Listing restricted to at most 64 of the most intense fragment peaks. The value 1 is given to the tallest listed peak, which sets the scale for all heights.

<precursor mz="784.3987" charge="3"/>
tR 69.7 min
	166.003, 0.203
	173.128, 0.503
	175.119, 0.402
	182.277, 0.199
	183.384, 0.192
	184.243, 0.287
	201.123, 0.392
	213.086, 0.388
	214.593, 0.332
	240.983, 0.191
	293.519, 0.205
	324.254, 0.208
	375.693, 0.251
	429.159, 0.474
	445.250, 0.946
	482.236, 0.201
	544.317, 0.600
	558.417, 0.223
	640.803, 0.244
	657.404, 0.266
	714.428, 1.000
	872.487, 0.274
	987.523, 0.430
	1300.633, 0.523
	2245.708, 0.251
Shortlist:
1. ISSETIFTTAPDTDSAGLVGVNR - probable
Calculated monoisotopic mass: 2350.1652 Da
Precursor error: +3.8 ppm
Explained intensity: 67%
Bond coverage: 9 of 22
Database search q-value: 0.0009
Protein: Clathrin heavy chain (ASPBRDRAFT_75887, A0A1L9UI58)
Taxon: Aspergillus brasiliensis
Order not shown by the fragments: I1-S2, S3-A10, P11-T13, S15-A16, G20-N22
Assignments:
175.119  y(1)
445.250  y(4)
544.317  y(5)
657.404  y(6)
714.428  y(7)
872.487  y(9)
987.523  y(10)
1300.633  y(13)
201.123  b(2)
173.128  a(2)
213.086  internal PD
429.159  internal PDTD

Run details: This sample is of Aspergillus brasiliensis CBS 101740 origin. Experimental condition: strain: CBS 101740; material: conidia; treatment: untreated control; dose: 0 J/cm2. The digesting enzyme was trypsin. Tandem mass spectra were obtained on Q Exactive HF.